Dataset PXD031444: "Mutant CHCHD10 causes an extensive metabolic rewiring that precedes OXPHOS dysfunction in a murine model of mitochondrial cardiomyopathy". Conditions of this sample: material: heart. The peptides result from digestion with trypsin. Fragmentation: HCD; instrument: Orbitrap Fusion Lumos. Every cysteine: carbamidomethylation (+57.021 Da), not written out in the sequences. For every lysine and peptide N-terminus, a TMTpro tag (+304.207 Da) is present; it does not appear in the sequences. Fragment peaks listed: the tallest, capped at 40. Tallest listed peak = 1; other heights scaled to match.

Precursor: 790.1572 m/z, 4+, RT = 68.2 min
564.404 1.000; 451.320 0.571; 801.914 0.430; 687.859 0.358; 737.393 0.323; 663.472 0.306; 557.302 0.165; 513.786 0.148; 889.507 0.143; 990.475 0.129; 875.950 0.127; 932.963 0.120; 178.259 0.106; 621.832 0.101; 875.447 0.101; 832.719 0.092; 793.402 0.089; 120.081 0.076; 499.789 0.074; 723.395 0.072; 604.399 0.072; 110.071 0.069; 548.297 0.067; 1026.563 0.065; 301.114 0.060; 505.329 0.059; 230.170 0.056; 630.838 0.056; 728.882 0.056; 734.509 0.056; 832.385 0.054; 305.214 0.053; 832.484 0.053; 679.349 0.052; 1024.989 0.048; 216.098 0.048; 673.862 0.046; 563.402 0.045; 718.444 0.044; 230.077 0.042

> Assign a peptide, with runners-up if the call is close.
SIVNNGHSFNVEFDDSQDNAVLK (0.99)

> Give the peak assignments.
110.071	imm(H)
120.081	imm(F)
216.098	internal SQ
230.077	internal DN
301.114	internal DNA
305.214	tag ion
451.320	y1
505.329	b2
513.786	b7^2
548.297	b8-18^2
557.302	b8^2
564.404	y2
604.399	b3
621.832	b9-18^2
630.838	b9^2
663.472	y3
679.349	b10-17^2
687.859	b10^2
718.444	b4
728.882	b11-17^2
734.509	y4
737.393	b11^2
793.402	b12-17^2
801.914	b12^2
832.484	b5
875.447	b13^2
875.950	b13^2+i
889.507	b6
932.963	b14^2
990.475	b15^2
1024.989	b16-18^2
1026.563	b7